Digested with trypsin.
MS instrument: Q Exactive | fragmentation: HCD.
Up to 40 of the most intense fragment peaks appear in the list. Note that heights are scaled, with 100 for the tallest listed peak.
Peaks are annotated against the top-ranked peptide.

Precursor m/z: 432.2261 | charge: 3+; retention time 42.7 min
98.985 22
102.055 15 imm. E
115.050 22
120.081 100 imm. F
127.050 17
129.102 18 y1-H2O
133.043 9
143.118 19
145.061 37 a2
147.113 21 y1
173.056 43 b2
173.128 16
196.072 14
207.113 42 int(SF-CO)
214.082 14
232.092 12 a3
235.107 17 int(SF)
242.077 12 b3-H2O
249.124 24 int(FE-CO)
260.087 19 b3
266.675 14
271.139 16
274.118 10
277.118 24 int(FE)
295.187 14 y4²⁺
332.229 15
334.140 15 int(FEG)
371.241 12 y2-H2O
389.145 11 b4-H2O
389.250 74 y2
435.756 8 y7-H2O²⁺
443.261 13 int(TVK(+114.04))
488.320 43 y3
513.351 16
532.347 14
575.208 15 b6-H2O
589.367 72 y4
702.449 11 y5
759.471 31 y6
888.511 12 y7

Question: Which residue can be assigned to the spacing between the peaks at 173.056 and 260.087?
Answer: Gap 87.031: serine (S), residue mass 87.032.

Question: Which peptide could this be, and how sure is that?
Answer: DGSFEGLTVK(+114.04)K
Conf.: 0.99

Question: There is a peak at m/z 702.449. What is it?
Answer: You are looking at y5 at m/z 702.449, which corresponds to the last 5 residues (LTVKK), charge 1+.